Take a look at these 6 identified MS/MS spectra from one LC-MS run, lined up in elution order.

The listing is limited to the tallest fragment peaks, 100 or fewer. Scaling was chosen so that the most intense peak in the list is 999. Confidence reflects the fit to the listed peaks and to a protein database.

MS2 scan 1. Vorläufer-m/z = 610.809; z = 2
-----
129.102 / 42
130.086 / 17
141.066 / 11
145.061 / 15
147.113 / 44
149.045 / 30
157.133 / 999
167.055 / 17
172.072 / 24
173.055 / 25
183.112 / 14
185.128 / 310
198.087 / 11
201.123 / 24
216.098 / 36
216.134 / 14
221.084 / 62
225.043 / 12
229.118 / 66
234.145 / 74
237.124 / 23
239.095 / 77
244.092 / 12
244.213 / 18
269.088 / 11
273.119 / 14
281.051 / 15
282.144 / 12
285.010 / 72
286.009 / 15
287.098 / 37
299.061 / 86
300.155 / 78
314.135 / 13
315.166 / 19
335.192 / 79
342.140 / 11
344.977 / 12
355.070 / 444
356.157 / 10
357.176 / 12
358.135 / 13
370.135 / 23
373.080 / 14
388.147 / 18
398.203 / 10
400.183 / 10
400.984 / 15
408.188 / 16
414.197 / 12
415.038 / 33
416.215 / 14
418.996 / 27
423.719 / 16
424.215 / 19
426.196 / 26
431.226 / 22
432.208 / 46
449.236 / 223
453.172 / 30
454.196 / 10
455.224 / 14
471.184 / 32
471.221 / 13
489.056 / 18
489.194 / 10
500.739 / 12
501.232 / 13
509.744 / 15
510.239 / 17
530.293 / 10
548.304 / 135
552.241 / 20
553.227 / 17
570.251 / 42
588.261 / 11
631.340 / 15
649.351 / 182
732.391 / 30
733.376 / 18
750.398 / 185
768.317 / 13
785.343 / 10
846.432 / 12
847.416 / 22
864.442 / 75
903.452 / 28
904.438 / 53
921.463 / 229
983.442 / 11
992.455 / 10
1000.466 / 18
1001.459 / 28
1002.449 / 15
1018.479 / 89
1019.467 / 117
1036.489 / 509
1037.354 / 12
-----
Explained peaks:
129.102 → y1-H2O
130.086 → y1-NH3
145.061 → internal DG-CO
147.113 → y1
157.133 → a2
172.072 → internal GN
173.055 → internal DG
183.112 → internal TV-H2O
185.128 → b2
198.087 → internal NT-H2O
201.123 → internal TV
216.098 → internal NT
216.134 → y2-H2O
229.118 → internal LD
234.145 → y2
273.119 → internal GNT
282.144 → b3-H2O
287.098 → internal DGN
300.155 → b3
315.166 → internal TVN
335.192 → y3
357.176 → b4
388.147 → internal DGNT
400.183 → internal LDGN
416.215 → internal NTTV
423.719 → y8-H2O++
424.215 → y8-NH3++
431.226 → y4-H2O
432.208 → y4-NH3
449.236 → y4
454.196 → b5-NH3
471.221 → b5
509.744 → y10-H2O++
510.239 → y10-NH3++
530.293 → y5-H2O
548.304 → y5
631.340 → y6-H2O
649.351 → y6
732.391 → y7-H2O
733.376 → y7-NH3
750.398 → y7
846.432 → y8-H2O
847.416 → y8-NH3
864.442 → y8
903.452 → y9-H2O
904.438 → y9-NH3
921.463 → y9
1018.479 → y10-H2O
1019.467 → y10-NH3
1036.489 → y10
Peptide: ALDGNTTVNTSK (0.99)
Elemental formula: C49H85N15O21; Calculated monoisotopic mass: 1219.6044 Da; Explained intensity: 73%; Precursor neutral mass: 1219.603 Da

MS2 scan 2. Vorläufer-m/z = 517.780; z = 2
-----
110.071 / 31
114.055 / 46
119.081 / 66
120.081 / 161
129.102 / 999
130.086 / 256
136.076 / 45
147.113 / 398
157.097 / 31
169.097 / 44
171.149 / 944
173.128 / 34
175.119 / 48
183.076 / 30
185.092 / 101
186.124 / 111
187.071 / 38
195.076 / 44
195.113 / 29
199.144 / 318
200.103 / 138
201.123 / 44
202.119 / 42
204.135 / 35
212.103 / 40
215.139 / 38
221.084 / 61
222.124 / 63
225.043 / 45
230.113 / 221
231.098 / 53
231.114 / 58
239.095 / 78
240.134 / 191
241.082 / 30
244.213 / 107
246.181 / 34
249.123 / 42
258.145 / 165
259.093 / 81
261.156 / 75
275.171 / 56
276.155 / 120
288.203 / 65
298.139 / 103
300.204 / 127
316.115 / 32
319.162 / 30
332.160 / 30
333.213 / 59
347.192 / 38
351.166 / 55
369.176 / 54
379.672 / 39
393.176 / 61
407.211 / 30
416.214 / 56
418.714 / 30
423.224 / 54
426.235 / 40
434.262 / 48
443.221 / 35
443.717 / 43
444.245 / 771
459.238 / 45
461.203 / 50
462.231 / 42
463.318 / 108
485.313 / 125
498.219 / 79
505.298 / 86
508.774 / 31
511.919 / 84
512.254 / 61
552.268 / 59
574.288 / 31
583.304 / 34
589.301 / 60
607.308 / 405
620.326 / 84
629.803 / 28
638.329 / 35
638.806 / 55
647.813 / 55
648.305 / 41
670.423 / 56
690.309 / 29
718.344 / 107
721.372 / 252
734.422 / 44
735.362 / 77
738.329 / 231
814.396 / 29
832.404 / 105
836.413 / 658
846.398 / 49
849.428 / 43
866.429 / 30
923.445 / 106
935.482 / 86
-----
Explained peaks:
129.102 → y1-H2O
130.086 → y1-NH3
136.076 → immonium Y
147.113 → y1
169.097 → internal PA
171.149 → a2
173.128 → internal VT-CO
199.144 → b2
201.123 → internal VT
202.119 → internal TQ-CO
212.103 → internal TQ-H2O
230.113 → internal TQ
258.145 → y2-H2O
276.155 → y2
298.139 → internal PAE
332.160 → internal YPA
347.192 → y3
393.176 → internal TQY
418.714 → y7++
426.235 → y4-H2O
444.245 → y4
459.238 → y8-H2O++
461.203 → internal YPAE
508.774 → p-H2O++
574.288 → b5-NH3
589.301 → y5-H2O
607.308 → y5
718.344 → y6-NH3
735.362 → y6
836.413 → y7
935.482 → y8
Peptide: VVTQYPAEK (0.99)
Elemental formula: C47H75N11O15; Calculated monoisotopic mass: 1033.5444 Da; Explained intensity: 58%; Source protein: TNase-like domain-containing protein (EHI_005150, C4M0A8); Location: 479-487; Organism: Entamoeba histolytica; Precursor neutral mass: 1033.545 Da

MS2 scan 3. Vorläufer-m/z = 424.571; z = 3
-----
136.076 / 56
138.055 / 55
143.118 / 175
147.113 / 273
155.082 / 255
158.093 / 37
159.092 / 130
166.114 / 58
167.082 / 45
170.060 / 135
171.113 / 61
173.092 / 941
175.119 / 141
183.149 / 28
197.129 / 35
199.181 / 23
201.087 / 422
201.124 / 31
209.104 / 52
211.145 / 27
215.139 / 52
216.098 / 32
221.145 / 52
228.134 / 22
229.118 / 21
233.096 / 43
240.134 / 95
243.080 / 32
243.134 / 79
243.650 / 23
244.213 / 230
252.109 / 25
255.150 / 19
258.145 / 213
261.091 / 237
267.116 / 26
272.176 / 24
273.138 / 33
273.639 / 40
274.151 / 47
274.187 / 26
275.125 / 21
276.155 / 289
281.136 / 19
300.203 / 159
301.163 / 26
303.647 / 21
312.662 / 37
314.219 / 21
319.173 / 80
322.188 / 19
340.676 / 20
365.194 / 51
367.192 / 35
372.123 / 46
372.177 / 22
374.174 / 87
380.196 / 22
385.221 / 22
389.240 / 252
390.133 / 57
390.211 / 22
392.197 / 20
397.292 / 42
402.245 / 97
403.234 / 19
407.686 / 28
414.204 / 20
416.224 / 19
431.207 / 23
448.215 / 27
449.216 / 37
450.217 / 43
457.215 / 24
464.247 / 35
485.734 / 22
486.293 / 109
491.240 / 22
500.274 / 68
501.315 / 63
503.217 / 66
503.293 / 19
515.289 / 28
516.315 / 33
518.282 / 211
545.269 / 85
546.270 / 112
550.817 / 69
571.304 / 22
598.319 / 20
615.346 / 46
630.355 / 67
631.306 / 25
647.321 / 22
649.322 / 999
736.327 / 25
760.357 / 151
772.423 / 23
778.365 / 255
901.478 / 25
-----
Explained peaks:
158.093 → y1-NH3
175.119 → y1
215.139 → a2
243.134 → b2
274.187 → y2
301.163 → y8+++
385.221 → y3-NH3
402.245 → y3
491.240 → b9-NH3++
500.274 → b4
501.315 → y4
515.289 → y9++
571.304 → b5
630.355 → y5
772.423 → y7
901.478 → y8
Peptide: LEKEAAEVQVR (0.90)
Elemental formula: C54H94N16O19; Calculated monoisotopic mass: 1270.6881 Da; Explained intensity: 9%; Source protein: Myosin heavy chain (EHI_110180, C4LU72); Location: 1832-1842; Organism: Entamoeba histolytica; Precursor neutral mass: 1270.691 Da
Probably mixed in: AEMEIEK, 2+, precursor 425.20. Ions: y1 147.113, b2 201.087, y2 276.155, y3 389.240, y4 518.282, y5 649.322, y6 778.365

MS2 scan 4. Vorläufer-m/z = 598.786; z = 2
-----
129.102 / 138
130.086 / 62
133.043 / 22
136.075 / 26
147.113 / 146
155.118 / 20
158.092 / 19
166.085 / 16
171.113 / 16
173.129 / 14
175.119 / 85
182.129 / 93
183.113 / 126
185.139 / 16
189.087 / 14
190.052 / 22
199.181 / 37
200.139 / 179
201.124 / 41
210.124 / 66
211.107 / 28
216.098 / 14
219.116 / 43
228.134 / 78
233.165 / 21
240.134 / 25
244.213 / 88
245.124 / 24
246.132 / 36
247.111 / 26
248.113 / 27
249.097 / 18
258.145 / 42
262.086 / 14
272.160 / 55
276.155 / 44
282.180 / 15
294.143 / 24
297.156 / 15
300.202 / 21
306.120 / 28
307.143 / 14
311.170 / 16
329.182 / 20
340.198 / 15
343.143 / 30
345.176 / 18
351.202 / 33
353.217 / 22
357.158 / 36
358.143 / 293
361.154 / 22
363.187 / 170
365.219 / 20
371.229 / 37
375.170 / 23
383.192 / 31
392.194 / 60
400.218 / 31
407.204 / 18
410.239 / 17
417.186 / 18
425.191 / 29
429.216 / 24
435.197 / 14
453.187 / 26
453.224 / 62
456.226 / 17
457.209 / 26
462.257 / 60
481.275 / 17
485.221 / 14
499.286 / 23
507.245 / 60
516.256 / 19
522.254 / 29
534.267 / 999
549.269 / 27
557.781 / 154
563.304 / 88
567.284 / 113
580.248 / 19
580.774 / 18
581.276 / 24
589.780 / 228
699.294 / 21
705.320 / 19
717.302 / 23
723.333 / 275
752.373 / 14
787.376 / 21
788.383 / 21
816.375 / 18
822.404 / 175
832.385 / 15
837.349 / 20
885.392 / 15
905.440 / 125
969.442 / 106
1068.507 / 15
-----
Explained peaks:
129.102 → y1-H2O
130.086 → y1-NH3
133.043 → immonium C(cam)
147.113 → y1
200.139 → a2
210.124 → b2-H2O
211.107 → b2-NH3
228.134 → b2
258.145 → y2-H2O
276.155 → y2
311.170 → b3-CH4SO
343.143 → internal VC[Carbamidomethyl]T-H2O
345.176 → y3-H2O
357.158 → b3-H2O
358.143 → b3-NH3
361.154 → internal VC[Carbamidomethyl]T
363.187 → y3
375.170 → b3
410.239 → b4-CH4SO
453.224 → y8-CH4SO++
456.226 → b4-H2O
457.209 → b4-NH3
462.257 → y4
485.221 → y8++
563.304 → y5
589.780 → p-H2O++
705.320 → y6-H2O
717.302 → b6-H2O
723.333 → y6
816.375 → b7-H2O
822.404 → y7
905.440 → y8-CH4SO
969.442 → y8
1068.507 → y9
Peptide: QVM[Oxidation]VC[Carbamidomethyl]TVSEK (0.99)
Elemental formula: C48H85N13O18S2; Calculated monoisotopic mass: 1195.5577 Da; Explained intensity: 47%; Source protein: Probable threonine--tRNA ligase, cytoplasmic (EHI_103730, C4LVL5); Location: 581-590; Organism: Entamoeba histolytica; Precursor neutral mass: 1195.557 Da

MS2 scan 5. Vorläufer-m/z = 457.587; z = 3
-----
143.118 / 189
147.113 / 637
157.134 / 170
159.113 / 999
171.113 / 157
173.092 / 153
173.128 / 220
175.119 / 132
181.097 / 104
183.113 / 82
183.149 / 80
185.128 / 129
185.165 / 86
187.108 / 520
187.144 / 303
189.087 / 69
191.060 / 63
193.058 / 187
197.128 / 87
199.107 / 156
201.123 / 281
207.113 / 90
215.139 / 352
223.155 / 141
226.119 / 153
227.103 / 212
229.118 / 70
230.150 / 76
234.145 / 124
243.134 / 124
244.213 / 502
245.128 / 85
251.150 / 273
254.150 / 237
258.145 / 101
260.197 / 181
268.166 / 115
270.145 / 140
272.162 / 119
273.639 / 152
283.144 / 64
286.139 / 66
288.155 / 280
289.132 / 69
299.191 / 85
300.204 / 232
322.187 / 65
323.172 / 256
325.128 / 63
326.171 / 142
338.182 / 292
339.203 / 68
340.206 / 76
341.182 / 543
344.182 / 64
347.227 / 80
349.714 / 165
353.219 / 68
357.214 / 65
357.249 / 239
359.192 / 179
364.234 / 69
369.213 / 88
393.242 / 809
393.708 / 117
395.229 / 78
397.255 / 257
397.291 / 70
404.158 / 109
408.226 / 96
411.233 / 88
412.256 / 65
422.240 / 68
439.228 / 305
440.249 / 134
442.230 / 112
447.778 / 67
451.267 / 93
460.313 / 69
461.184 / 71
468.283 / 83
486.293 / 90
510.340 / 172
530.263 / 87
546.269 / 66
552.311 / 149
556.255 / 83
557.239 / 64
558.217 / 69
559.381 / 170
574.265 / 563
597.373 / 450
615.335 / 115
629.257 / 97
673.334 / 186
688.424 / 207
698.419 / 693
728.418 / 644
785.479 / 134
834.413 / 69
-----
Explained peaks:
147.113 → y1
258.145 → internal GVT
260.197 → y2
270.145 → internal VTS-H2O
286.139 → internal DLG
288.155 → internal VTS
289.132 → b2
299.191 → y5++
338.182 → internal SLH
349.714 → y6++
357.214 → internal KDL
364.234 → internal LHI
397.255 → y3
404.158 → b3
439.228 → internal TSLH
451.267 → internal SLHI
510.340 → y4
546.269 → a5
556.255 → b5-H2O
557.239 → b5-NH3
574.265 → b5
597.373 → y5
673.334 → b6
698.419 → y6
Peptide: C[Carbamidomethyl]KDLGVTSLHIK (0.99)
Elemental formula: C59H103N17O18S; Calculated monoisotopic mass: 1369.7388 Da; Explained intensity: 29%; Source protein: Ribosomal protein S14, putative (EHI_012360, B1N2I3); Location: 80-91; Organism: Entamoeba histolytica; Precursor neutral mass: 1369.739 Da

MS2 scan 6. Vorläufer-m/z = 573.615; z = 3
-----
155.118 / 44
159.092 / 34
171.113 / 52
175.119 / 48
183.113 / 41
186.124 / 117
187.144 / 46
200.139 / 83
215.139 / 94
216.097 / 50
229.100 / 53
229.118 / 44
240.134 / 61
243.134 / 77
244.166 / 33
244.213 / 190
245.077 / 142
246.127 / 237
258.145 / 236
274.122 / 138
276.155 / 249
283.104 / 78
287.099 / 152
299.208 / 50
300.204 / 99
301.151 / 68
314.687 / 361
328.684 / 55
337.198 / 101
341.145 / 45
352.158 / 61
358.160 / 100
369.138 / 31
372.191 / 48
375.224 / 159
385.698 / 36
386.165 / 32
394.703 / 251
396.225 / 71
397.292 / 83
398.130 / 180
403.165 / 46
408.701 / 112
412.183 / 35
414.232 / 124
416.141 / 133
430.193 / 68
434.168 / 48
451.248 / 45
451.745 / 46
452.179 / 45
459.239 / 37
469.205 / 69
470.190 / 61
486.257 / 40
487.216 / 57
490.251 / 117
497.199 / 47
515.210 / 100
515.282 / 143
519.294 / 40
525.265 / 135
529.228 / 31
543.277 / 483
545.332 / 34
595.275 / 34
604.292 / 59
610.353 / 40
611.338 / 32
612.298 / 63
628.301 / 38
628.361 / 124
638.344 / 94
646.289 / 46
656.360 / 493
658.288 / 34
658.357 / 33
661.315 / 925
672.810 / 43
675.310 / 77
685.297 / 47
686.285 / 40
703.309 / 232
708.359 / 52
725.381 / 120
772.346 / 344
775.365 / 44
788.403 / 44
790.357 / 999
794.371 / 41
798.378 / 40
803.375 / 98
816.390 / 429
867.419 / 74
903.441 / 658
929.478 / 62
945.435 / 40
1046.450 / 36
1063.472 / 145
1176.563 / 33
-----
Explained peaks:
171.113 → b2
186.124 → internal GK
215.139 → internal EI-CO
229.118 → internal VE
243.134 → internal EI
245.077 → internal DE
246.127 → internal IC[Carbamidomethyl]-CO
258.145 → y2-H2O
274.122 → internal IC[Carbamidomethyl]
276.155 → y2
287.099 → internal GND
299.208 → b3
301.151 → internal GKD
328.684 → b6++
358.160 → internal DEI
375.224 → y3
386.165 → internal GNDV
396.225 → b4-H2O
403.165 → internal EIC[Carbamidomethyl]
408.701 → b7++
414.232 → b4
416.141 → internal EGND
430.193 → internal GKDE
486.257 → internal KDEI
490.251 → y4
515.282 → a5
525.265 → b5-H2O
543.277 → b5
604.292 → y5
656.360 → b6
661.315 → y6
672.810 → b12++
772.346 → y7-H2O
790.357 → y7
794.371 → y14-H2O++
798.378 → b7-H2O
803.375 → y14++
816.390 → b7
903.441 → y8
929.478 → b8
1046.450 → y9-NH3
1063.472 → y9
1176.563 → y10
Peptide: LGKDEIC[Carbamidomethyl]LEGNDVEK (0.99)
Elemental formula: C71H119N19O28S; Calculated monoisotopic mass: 1717.8193 Da; Explained intensity: 66%; Precursor neutral mass: 1717.823 Da

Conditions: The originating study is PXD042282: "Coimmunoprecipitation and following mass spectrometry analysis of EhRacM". Organism(s): Entamoeba histolytica HM-1:IMSS. Recorded for this sample: strain: HM-1:IMSS; material: trophozoites; genotype: empty vector (pEhEx-HA mock); treatment: DSP crosslinking; medium: BIS medium; extract: anti-HA co-immunoprecipitation eluate. Peptides were generated by digestion with trypsin. Which instrument? Orbitrap Fusion Lumos.